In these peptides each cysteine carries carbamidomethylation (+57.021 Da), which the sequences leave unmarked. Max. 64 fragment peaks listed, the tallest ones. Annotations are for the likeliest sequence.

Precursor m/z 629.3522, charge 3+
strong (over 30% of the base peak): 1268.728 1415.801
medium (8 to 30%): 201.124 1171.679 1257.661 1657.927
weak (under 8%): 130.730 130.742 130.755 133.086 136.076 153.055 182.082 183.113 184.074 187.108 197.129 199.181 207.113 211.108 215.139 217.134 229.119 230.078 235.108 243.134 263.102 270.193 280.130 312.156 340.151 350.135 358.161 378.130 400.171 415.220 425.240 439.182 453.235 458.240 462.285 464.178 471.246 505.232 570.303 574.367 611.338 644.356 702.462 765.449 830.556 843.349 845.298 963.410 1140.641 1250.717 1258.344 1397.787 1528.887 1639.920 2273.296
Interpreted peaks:
201.124	a2
211.108	b2-H2O
215.139	internal-EI-CO
229.119	b2
243.134	internal-EI
270.193	internal-IR
340.151	b3-H2O
358.161	b3
439.182	internal-PPED
453.235	b4-H2O
471.246	b4
574.367	y5
702.462	y6
830.556	y7
1171.679	y10
1250.717	y11-H2O
1268.728	y11
1397.787	y12-H2O
1415.801	y12
1528.887	y13
1639.920	y14-H2O
1657.927	y14
Candidate sequences:
* EVEIFPPEDKKAIRSK: secure, 99%
Modifications: none; Molecular formula: C85H140N22O26; Mass error: +2.0 ppm; Explained intensity: 73%; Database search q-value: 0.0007; Source protein: NADH dehydrogenase [ubiquinone] 1 alpha subcomplex assembly factor 4 (NDUFAF4, Q9P032); Neutral mass: 1885.035 Da; Order taken from the database: E1-V2, P7-D9, A12-K16

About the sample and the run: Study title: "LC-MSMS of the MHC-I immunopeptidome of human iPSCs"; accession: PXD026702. Sample organism: Homo sapiens. Sample conditions: strain: Fibro-iPSC; material: cells; treatment: untreated; extract: MHC class I immunoprecipitation (W6/32). Digestion protocol: none (no protease). Instrument | Q Exactive HF.